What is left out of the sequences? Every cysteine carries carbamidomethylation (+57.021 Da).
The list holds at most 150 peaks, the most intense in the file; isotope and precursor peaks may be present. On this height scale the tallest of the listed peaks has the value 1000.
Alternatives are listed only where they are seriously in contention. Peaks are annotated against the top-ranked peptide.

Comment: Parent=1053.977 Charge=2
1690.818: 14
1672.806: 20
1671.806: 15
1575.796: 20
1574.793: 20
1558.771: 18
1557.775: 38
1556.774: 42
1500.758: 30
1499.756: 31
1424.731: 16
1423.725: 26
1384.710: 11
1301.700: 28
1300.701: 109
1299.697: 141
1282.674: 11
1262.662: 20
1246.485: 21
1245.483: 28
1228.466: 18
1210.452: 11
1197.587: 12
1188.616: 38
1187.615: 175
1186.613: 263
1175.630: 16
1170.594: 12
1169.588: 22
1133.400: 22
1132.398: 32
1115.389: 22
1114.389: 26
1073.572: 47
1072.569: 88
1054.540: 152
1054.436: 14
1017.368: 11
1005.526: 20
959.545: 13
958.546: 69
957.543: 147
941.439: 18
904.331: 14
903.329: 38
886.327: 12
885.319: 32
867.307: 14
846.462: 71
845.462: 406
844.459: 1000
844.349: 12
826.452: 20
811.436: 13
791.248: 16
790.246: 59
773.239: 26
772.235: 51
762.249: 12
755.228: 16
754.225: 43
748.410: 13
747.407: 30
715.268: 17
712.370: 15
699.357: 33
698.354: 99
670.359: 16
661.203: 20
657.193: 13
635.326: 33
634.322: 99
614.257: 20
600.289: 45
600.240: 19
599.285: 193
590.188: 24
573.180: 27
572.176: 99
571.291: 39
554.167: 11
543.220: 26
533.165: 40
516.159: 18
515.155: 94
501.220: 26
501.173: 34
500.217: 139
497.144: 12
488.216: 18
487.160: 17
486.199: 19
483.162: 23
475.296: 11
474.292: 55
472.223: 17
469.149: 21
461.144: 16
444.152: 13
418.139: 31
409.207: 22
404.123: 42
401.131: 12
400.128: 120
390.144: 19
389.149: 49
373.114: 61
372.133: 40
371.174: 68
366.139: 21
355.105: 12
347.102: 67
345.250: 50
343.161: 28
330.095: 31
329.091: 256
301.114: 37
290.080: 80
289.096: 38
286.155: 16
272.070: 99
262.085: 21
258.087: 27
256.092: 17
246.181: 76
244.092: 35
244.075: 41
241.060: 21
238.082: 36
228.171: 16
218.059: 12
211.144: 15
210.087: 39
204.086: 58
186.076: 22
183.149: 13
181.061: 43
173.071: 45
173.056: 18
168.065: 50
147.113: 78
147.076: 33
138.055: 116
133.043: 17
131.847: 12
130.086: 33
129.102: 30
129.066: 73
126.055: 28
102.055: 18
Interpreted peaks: 102.055 a1, 129.066 internal-GA, 129.102 y1-18, 130.086 y1-17, 133.043 imm C(cam), 147.113 y1, 173.056 internal-DG, 183.149 internal-IP-28, 211.144 internal-IP, 218.059 internal-CG, 228.171 y2-18, 244.092 internal-GAD, 246.181 y2, 262.085 a2, 272.070 b2-18, 289.096 internal-CGA, 290.080 b2, 301.114 internal-GADG, 329.091 b3-18, 330.095 b3-18 isotope, 343.161 internal-IND, 345.250 y3, 347.102 b3, 371.174 internal-PLC, 389.149 internal-CEV, 390.144 a4, 400.128 b4-18, 401.131 b4-18 isotope, 404.123 internal-CGAD, 418.139 b4, 474.292 y4, 475.296 y4 isotope, 488.216 internal-CEVV, 500.217 internal-PLCE, 501.220 internal-PLCE isotope, 515.155 b5-18, 516.159 b5-18 isotope, 533.165 b5, 572.176 b6-18, 573.180 b6-18 isotope, 590.188 b6, 599.285 internal-PLCEV, 600.289 internal-PLCEV isotope, 634.322 y5, 635.326 y5 isotope, 698.354 internal-PLCEVV, 699.357 internal-PLCEVV isotope, 747.407 y6, 748.410 y6 isotope, 790.246 b7-18, 791.248 b7-18 isotope, 826.452 y7-18, 844.459 y7, 845.462 y7 isotope, 846.462 y7 2nd isotope, 903.329 b8-18, 904.331 b8-18 isotope, 957.543 y8, 958.546 y8 isotope, 959.545 y8 2nd isotope, 1017.368 b9-18, 1072.569 y9, 1073.572 y9 isotope, 1132.398 b10-18, 1133.400 b10-18 isotope, 1169.588 y10-17, 1170.594 y10-17 isotope, 1186.613 y10, 1187.615 y10 isotope, 1188.616 y10 2nd isotope, 1245.483 b11-18, 1246.485 b11-18 isotope, 1282.674 y11-17, 1299.697 y11, 1300.701 y11 isotope, 1301.700 y11 2nd isotope, 1499.756 y12-18, 1500.758 y12-18 isotope, 1556.774 y13-18, 1557.775 y13-18 isotope, 1558.771 y13-18 2nd isotope, 1574.793 y13, 1575.796 y13 isotope, 1671.806 y14-18, 1672.806 y14-18 isotope
Peptide call: ECGADGW(diox)INDIPLCEVVK
Match confidence: 90%
PTMs: dioxidation on W7 | Chemical formula: C89H139N23O32S2 | Calculated mass: 2105.9398 Da | Bonds covered: 16 of 17 | Source protein: Complement factor H (Cfh, P06909) | Location: 128-145 | Taxon: Mus musculus | Precursor neutral mass: 2105.939 Da | Order not fixed by the main ion series: E1-C2

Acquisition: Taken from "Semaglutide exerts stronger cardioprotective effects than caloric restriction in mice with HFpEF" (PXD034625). The material is from Mus musculus. Recorded for this sample: material: blood plasma. Proteins were subjected to digestion with trypsin. Precursors were fragmented using HCD.